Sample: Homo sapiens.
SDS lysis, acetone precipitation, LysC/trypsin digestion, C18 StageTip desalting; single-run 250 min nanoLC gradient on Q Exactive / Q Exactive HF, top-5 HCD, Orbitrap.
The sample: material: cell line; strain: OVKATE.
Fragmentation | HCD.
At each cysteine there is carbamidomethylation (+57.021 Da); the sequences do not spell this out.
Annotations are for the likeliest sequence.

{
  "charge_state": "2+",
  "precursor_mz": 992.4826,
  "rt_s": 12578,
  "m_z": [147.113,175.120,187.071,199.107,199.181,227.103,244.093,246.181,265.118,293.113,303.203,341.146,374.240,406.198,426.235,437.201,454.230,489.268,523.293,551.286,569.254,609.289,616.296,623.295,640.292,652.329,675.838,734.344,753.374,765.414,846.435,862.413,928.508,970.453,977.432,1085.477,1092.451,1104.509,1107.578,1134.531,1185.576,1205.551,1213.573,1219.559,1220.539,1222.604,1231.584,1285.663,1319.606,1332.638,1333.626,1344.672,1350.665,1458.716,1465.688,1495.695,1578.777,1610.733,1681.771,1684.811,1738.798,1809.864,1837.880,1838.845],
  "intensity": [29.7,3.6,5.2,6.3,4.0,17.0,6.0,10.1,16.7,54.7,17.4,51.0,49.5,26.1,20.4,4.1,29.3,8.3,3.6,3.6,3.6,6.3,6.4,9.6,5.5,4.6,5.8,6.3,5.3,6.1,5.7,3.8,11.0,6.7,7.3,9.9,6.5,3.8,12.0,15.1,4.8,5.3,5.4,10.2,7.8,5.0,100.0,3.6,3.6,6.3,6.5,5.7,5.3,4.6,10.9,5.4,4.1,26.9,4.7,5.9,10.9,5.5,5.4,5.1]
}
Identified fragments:
147.113: y1 +K
246.181: y2 +V
303.203: y3 +G
374.240: y4 +A
489.268: y5 +D
652.329: y6 +Y
765.414: y7 +L
1107.578: y10 +ARD
1222.604: y11 +D
1350.665: y12 +Q
675.838: y12++
1465.688: y13 +D
1578.777: y14 +I
846.435: y15++ +L
293.113: b2 +YE
406.198: b3 +L
1219.559: b10
1332.638: b11 +L
1495.695: b12 +Y
1610.733: b13 +D
1681.771: b14 +A
1738.798: b15 +G
1333.626: y12-NH3
616.296: b5-H2O
265.118: a2
187.071: int(DA)
244.093: int(DQ)
Call: YELIDQDARDLYDAGVK
Estimated confidence: highly likely
Modifications: none
Chemical formula: C87H134N22O31
Theoretical neutral mass: 1982.9585 Da
Error: -4.0 ppm
Intensity explained: 47%
Protein's organism: Homo sapiens
Measured neutral mass: 1982.951 Da
Order taken from the database: Y1-E2, A8-D10